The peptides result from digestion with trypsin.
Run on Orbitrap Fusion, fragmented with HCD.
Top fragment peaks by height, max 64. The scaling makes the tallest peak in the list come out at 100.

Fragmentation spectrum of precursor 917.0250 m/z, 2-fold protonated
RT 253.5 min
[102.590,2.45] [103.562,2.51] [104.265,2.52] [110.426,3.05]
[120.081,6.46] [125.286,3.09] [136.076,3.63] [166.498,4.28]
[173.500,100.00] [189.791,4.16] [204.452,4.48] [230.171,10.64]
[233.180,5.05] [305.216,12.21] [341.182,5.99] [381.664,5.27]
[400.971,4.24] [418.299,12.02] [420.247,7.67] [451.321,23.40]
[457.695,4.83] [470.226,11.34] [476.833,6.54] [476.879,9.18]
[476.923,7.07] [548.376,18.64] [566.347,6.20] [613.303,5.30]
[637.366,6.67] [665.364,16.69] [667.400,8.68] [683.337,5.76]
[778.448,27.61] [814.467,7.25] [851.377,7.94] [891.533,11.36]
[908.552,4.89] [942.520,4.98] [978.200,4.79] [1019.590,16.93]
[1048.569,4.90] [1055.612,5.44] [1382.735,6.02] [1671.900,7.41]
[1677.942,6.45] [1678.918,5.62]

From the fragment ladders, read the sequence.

The precursor has m/z 917.0250 and charge 2+, which gives a neutral mass of 1832.035 Da.

y ladder, read from the C-terminal end, beginning with water plus a proton (19.018):
y1 451.321: +432.303 = K(+304.21)
y2 566.347: +115.026 = D
y3 667.400: +101.053 = T
y4 814.467: +147.067 = F
y5 942.520: +128.053 = Q
y6 1055.612: +113.092 = L/I
Interval from the last y ion to the full peptide (MH+): 777.43 = a gap, left open

b series read N-terminus first; origin at a proton (1.007):
b(n) 665.364: +664.357 = a gap, left open
b(n) 778.448: +113.084 = L/I
b(n) 891.533: +113.085 = L/I
b(n) 1019.590: +128.057 = Q
b(n) 1382.735: +363.145 = a gap, left open
Going from the last b ion to the whole peptide (MH+ minus water): 432.30 = K(+304.21)

Putting the steps together: [gap 664.357]LLQFTDK[+304.2071]. This is not a full sequence. I and L are not distinguished.

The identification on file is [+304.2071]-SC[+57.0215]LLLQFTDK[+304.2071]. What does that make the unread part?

- [+304.2071]-SC[+57.0215]L: calculated 664.354, observed 664.357
The peptide's calculated mass is 1832.036 Da.

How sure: almost certain
Interpreted peaks: 120.081 = immonium F, 305.216 = tag ion, 451.321 = y1, 566.347 = y2, 637.366 = a3, 665.364 = b3, 667.400 = y3, 778.448 = b4, 814.467 = y4, 891.533 = b5, 942.520 = y5, 1019.590 = b6, 1055.612 = y6, 1382.735 = b9